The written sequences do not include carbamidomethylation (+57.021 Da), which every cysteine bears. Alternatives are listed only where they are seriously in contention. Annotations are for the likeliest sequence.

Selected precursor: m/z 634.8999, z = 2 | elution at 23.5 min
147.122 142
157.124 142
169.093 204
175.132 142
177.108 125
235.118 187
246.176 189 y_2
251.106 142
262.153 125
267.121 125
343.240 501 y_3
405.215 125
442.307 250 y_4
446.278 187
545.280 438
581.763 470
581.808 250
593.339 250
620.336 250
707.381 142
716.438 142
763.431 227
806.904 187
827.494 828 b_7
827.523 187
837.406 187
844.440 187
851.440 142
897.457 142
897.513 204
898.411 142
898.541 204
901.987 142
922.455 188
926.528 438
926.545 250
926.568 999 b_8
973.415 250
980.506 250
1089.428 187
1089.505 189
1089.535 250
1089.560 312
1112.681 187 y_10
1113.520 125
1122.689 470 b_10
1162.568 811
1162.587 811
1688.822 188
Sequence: RIITTLEVPVK [99%]
Chemical formula: C58H105N15O16
Calculated monoisotopic mass: 1267.7864 Da
Mass error: -0.9 ppm
Share of listed intensity explained: 26%
Organism: Opisthorchis viverrini
Stretches of unproven order: I2-E7

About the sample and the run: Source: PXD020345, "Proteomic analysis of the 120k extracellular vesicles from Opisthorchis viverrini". The sample originates from Opisthorchis viverrini. Conditions of this sample: material: 120k extracellular vesicles from adult worm excretory/secretory products; medium: RPMI 1640 with 1% glucose; extract: intravesicular cargo proteins (sonication release); fraction: gel slice 5. Digest: trypsin. Spectra were acquired on TripleTOF 6600.